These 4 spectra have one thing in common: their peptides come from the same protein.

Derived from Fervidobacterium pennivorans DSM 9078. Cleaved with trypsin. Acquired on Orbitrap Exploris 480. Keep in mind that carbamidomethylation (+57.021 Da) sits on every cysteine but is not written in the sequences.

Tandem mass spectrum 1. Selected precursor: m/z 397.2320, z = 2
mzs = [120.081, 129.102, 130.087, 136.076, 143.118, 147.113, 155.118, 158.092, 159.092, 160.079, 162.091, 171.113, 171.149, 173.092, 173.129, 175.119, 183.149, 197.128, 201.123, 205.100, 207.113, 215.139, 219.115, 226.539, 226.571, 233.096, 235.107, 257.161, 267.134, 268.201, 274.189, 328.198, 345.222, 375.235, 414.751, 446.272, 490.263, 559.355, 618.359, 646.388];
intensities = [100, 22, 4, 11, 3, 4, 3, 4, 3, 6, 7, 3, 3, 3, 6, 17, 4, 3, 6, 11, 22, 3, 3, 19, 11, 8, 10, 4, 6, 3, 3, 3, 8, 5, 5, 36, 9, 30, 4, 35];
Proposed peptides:
1. FSITAVR (very strong)
Fragment matches:
175.119: y1
274.189: y2
345.222: y3
446.272: y4
559.355: y5
646.388: y6
235.107: b2
158.092: y1-NH3
257.161: y2-NH3
328.198: y3-NH3
207.113: a2
143.118: int(AV-CO)
171.113: int(AV)
173.092: int(TA)
173.129: int(SI-CO)
197.128: int(IT-H2O)
201.123: int(SI)
215.139: int(IT)
120.081: imm. F

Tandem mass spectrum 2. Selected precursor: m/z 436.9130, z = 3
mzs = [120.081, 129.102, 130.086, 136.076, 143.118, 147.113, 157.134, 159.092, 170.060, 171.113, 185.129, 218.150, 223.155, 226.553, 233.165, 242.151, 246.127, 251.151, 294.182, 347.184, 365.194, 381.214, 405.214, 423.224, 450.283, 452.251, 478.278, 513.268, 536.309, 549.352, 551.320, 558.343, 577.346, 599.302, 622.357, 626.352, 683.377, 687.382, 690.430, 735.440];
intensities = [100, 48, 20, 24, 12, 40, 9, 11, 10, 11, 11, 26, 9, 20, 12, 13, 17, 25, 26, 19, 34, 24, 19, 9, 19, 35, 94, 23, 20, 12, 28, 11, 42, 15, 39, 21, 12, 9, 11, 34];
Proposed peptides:
1. KPSAELFLEFK (very strong)
Fragment matches:
147.113: y1
294.182: y2
423.224: y3
536.309: y4
683.377: y5
513.268: b5
626.352: b6
129.102: y1-H2O
130.086: y1-NH3
405.214: y3-H2O
120.081: imm. F

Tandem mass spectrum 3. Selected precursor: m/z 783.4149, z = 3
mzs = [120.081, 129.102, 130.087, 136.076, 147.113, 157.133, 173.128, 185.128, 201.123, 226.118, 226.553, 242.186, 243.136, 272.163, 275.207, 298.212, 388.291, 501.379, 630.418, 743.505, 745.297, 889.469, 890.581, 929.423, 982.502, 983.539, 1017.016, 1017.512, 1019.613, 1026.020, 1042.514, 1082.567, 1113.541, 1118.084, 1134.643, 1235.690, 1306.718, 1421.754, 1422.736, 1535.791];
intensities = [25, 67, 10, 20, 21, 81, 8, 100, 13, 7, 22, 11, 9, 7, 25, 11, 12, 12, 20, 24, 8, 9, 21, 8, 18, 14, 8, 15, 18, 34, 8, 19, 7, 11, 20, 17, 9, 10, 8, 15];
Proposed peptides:
1. LALSGENKNDATDEFIELLKK (very strong)
Fragment matches:
147.113: y1
275.207: y2
388.291: y3
501.379: y4
630.418: y5
743.505: y6
890.581: y7
1019.613: y8
1134.643: y9
1235.690: y10
1306.718: y11
1421.754: y12
1535.791: y13
889.469: y15++
982.502: y17++
1026.020: y18++
1082.567: y19++
1118.084: y20++
185.128: b2
298.212: b3
1042.514: b10
1113.541: b11
129.102: y1-H2O
130.087: y1-NH3
1017.016: y18-H2O++
1017.512: y18-NH3++
157.133: a2
173.128: int(LS-CO)
201.123: int(LS)
242.186: int(LK)
243.136: int(IE)
120.081: imm. F

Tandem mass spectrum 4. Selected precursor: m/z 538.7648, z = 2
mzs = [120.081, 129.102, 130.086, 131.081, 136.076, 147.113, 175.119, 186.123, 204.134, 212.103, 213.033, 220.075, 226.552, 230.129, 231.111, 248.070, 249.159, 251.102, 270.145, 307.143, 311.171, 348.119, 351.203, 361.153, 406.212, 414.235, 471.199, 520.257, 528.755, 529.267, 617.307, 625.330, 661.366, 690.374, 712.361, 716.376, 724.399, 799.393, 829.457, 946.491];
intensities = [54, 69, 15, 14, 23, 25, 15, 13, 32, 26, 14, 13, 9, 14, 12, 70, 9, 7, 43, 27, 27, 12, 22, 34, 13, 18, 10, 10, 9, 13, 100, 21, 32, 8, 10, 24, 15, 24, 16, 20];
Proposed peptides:
1. SCLVPNVCK (very strong)
Fragment matches:
147.113: y1
307.143: y2
406.212: y3
520.257: y4
617.307: y5
716.376: y6
829.457: y7
248.070: b2
361.153: b3
129.102: y1-H2O
130.086: y1-NH3
220.075: a2
311.171: int(VPN)
471.199: int(PNVC)
Probable second peptide in the scan: KGLDPNVFGK, charge 2, m/z 537.80; its peaks: b2 186.123, y2 204.134, y3 351.203, b4 414.235, b6 625.330, y6 661.366, b7 724.399

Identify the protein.
Radical SAM protein YgiQ (Ferpe_0790, H9UBL3).

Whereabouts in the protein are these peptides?
FSITAVR (304-310), SCLVPNVCK (381-389), LALSGENKNDATDEFIELLKK (390-410), KPSAELFLEFK (469-479).

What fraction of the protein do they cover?
48 of the 576 residues, or 8%.